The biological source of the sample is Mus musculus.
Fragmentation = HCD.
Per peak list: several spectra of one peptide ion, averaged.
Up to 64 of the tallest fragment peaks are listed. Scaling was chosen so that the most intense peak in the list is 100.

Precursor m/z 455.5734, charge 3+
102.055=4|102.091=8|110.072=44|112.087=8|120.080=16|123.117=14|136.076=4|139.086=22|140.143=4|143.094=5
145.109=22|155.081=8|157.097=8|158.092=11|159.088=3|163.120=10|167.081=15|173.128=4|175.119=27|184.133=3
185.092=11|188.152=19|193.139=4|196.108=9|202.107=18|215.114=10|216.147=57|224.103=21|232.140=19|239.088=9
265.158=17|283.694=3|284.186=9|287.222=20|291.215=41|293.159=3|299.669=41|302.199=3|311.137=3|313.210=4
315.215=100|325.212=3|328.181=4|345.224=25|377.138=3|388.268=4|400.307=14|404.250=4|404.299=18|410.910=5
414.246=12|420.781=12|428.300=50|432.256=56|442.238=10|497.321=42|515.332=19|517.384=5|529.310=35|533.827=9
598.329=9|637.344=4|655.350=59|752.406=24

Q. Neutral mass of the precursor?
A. It comes to 1363.698 Da, via (m/z − 1.00728) × 3.

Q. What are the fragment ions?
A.
ion	m/z
y1	175.12
y2	232.14
y3	345.22
y4	432.26
y5	529.31
y5^2+	265.16
b1	216.15
b2	315.22
b3	428.30
b4	515.33
y1-17	158.09
y2-17	215.11
y4-18	414.25
y6-98	598.33
y6-98^2+	299.67
y7-98	655.35
y7-98^2+	328.18
y8-98	752.41
b4-18	497.32
a1	188.15
a2	287.22
a3	400.31
int(PG)	155.08
int(SP-28)	157.10
int(SP-18)	167.08
int(SP)	185.09
Imm-R-17	112.09
cleaved tag	145.11

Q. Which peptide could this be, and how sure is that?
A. (itraq4)-AVISPGS(ph)PSLGR, probability 99%